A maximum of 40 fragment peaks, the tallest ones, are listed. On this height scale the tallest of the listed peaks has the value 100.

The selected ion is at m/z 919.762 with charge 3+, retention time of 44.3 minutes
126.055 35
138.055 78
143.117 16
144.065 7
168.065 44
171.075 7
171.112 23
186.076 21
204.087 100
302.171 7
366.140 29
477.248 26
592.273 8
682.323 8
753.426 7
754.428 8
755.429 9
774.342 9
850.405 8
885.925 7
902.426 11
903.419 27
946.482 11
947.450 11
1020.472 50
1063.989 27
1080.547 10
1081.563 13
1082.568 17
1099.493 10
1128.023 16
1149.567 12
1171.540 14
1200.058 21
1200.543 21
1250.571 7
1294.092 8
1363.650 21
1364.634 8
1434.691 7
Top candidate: VASTGSGASPGDAHQAPGEKGTEQAGFDK (prob. 99%)
Theoretical neutral mass: 2756.2638 Da
Intensity explained: 36%
Backbone bonds with an ion: 14 of 28
Organism: Mus musculus
Neutral mass: 2756.264 Da
Stretches of unproven order: V1-A2, P10-D12, H14-Q15, P17-E19, G21-K29
Peak labels: 143.117: a2; 171.112: b2; 682.323: y13^2; 850.405: y16^2; 885.925: y17^2; 903.419: b20^2; 1020.472: y20^2; 1063.989: y21^2; 1080.547: y10; 1099.493: y22^2; 1128.023: y23^2; 1171.540: y24^2; 1200.058: y25^2; 1250.571: y26^2; 1294.092: y27^2; 1363.650: y13; 1434.691: y14

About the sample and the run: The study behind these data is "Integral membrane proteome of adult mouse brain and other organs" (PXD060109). Biological source: Mus musculus. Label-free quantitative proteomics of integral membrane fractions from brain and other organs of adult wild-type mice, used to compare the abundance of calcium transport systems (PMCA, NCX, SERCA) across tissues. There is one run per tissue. The sample: genotype: wild type; material: bladder; extract: integral membrane fraction (carbonate-extracted); time: adult. Digested with trypsin.